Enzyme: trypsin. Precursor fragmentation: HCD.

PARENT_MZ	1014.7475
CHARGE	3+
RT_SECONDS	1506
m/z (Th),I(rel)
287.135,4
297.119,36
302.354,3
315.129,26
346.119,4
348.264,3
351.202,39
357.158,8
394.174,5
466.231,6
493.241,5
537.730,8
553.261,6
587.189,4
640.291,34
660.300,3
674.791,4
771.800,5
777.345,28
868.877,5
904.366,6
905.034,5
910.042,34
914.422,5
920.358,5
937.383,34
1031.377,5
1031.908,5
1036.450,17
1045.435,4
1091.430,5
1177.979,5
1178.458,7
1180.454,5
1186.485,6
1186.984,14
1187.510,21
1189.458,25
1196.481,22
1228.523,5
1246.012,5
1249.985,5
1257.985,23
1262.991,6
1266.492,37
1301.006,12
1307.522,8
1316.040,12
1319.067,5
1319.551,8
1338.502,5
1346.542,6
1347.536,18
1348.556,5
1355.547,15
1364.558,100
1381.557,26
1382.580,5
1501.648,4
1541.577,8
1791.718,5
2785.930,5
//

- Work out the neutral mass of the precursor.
  (m/z − 1.00728) × 3 = 3041.221 Da.

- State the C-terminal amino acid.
  That is lysine (K).

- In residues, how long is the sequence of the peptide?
  26 residues in total.

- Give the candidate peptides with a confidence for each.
  EGQPVC[Carbamidomethyl]SQRGEC[Carbamidomethyl]LC[Carbamidomethyl]GQC[Carbamidomethyl]VC[Carbamidomethyl]HSSDFGK, probability 0.99

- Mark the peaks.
  1364.558	y23++
351.202	y3+
1266.492	y21++
297.119	b3-H2O+
910.042	y23+++
937.383	y8+
640.291	y6+
777.345	y7+
1381.557	y12+
315.129	b3+
1257.985	y21-NH3++
1196.481	y10+
1036.450	y9+
1355.547	y23-H2O++
1186.984	y20++ isotope
1316.040	y22++
1307.522	y11-NH3+
1541.577	y13+
357.158	int. PVC[Carbamidomethyl]
1178.458	y10-H2O+
553.261	y5+
466.231	y4+
1186.485	y20++
493.241	b5-H2O+
920.358	y8-NH3+
1177.979	y20-NH3++
1228.523	b11+
394.174	b4-H2O+
1501.648	b13+
346.119	int. C[Carbamidomethyl]GQ
287.135	a3+